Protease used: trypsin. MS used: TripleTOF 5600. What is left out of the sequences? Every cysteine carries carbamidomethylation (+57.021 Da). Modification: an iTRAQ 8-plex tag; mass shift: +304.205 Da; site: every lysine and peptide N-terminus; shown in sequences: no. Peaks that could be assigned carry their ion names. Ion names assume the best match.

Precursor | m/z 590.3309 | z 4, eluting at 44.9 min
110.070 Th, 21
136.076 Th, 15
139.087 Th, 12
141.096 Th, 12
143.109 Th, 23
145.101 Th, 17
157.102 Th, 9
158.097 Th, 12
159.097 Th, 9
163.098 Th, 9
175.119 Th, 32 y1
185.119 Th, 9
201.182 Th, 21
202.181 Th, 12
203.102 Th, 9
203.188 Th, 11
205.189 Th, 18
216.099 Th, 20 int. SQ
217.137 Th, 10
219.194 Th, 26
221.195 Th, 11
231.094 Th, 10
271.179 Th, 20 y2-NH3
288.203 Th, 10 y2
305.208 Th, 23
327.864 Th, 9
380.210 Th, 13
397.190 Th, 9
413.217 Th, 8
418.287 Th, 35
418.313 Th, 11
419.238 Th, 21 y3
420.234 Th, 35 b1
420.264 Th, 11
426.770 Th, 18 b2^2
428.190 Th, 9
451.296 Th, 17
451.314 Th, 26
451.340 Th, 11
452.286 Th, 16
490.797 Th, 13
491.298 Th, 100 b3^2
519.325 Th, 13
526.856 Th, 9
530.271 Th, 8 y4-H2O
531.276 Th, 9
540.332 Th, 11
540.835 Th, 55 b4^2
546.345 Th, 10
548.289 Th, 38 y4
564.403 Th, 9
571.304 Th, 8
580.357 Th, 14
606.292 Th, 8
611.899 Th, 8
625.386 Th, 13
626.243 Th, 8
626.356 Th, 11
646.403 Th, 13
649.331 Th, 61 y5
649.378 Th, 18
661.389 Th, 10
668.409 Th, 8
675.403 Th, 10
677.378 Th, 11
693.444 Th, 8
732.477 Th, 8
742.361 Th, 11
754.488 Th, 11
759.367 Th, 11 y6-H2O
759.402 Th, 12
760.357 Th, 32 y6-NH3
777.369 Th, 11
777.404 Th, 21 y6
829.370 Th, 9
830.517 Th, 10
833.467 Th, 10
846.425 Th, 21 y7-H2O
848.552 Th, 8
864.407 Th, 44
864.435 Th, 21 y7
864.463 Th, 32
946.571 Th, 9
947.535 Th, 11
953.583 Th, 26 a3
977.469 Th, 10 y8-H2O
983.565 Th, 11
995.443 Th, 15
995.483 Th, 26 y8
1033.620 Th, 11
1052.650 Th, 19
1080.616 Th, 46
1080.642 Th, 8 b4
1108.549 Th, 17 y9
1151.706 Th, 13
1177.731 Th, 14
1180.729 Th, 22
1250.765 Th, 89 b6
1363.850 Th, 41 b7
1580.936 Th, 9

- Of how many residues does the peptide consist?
  The peptide has 15 residues.

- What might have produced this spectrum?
  DKEVVALMSQTEMLR
Chance of being right: 0.99